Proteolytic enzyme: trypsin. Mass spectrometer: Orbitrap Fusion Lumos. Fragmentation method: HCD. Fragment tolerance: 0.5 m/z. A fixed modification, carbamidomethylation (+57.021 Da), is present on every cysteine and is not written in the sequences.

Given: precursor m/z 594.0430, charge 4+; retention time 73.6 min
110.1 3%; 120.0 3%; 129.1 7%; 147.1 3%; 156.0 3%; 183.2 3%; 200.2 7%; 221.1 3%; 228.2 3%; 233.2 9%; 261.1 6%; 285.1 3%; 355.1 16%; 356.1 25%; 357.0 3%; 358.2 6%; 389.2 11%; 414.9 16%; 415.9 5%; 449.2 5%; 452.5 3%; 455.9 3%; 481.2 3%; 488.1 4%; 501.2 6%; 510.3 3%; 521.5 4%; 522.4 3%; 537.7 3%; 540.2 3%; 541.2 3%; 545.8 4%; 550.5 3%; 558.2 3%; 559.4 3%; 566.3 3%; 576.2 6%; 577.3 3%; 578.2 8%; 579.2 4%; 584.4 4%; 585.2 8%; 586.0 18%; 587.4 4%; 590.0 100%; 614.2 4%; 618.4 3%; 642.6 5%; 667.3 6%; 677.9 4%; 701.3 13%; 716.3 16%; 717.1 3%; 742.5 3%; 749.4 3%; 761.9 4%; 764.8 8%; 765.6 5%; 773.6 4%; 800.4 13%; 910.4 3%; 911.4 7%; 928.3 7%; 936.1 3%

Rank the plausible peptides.
* QVFKEEEEAIKVDLHEGCGR: 99%

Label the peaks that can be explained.
449.2,y4
578.2,y5
414.9,y7++
586.0,y10++
677.9,y12++
742.5,y13++
936.1,y16++
228.2,b2
200.2,a2
716.3,y18+++ or b12++
110.1,immonium H
120.0,immonium F
579.2,y5 isotope

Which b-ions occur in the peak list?
b2.

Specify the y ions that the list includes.
y4, y5, y7, y10, y12, y13 and y16.

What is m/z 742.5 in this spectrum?
Peak at m/z 742.5, assigned y13++: the last 13 residues (EAIKVDLHEGCGR), charge 2+.